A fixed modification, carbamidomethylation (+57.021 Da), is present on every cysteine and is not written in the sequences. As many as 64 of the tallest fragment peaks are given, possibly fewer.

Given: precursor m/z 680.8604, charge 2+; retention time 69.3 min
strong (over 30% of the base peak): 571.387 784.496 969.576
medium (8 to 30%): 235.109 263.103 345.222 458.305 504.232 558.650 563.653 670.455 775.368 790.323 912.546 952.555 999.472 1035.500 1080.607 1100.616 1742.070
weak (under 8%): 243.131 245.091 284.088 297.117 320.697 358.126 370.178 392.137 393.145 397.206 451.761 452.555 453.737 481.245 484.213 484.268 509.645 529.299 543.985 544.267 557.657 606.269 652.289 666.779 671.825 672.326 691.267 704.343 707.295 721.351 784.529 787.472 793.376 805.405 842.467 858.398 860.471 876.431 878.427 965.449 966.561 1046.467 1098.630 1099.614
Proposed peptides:
  DFEGQNVLILGR (high)
Modifications: none; Error: -6.2 ppm; Matched intensity: 57%; Bond coverage: 8 of 11; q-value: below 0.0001; Source protein: FAD-dependent oxidoreductase domain-containing protein 2 (FOXRED2, E1BD49); Position in protein: 217-228; Order not fixed by the main ion series: D1-F2, L10-R12
Ion assignments:
345.22: y3
458.31: y4
571.39: y5
670.46: y6
784.50: y7
912.55: y8
969.58: y9
1098.63: y10
263.10: b2
392.14: b3
691.27: b6
790.32: b7
952.56: y9-NH3
1080.61: y10-H2O
245.09: b2-H2O
999.47: b9-NH3
235.11: a2

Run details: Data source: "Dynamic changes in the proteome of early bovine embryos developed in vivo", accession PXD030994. Sampled organism(s): Bos taurus. Conditions of this sample: strain: Holstein (donor dams); material: pooled embryos; setting: developed in vivo; time: blastocyst. The proteins underwent trypsin digestion. Spectrometer: timsTOF Pro.